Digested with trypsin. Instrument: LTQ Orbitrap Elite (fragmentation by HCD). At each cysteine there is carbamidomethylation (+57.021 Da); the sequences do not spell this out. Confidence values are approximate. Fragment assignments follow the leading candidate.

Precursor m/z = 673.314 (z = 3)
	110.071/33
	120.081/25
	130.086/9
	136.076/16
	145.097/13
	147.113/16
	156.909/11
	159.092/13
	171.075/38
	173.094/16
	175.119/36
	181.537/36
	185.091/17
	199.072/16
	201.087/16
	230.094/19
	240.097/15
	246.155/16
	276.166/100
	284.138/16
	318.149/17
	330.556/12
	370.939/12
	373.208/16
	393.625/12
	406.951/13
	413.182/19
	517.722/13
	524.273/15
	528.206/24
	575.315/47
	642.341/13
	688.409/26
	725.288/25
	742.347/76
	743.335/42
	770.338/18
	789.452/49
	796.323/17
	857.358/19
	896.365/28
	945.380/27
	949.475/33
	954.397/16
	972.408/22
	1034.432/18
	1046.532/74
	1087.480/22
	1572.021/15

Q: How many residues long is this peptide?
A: Peptide length = 19 residues.

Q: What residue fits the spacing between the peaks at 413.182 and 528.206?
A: The gap amounts to 115.024; the matching residue is aspartate (D) at residue mass 115.027.

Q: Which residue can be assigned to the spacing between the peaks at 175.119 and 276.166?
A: Subtraction gives 101.047, which matches the residue mass of threonine (T) (101.048).

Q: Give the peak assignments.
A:
* 175.119 = y1
* 276.166 = y2
* 575.315 = y5
* 789.452 = y7
* 949.475 = y8
* 1046.532 = y9
* 284.138 = b2
* 413.182 = b3
* 528.206 = b4
* 972.408 = b10
* 725.288 = b7-H2O
* 796.323 = b8-H2O
* 954.397 = b10-H2O
* 185.091 = int SP
* 159.092 = immonium W

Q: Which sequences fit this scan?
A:
* PWEDAGSAASPCTIALDTR [very strong, 99%]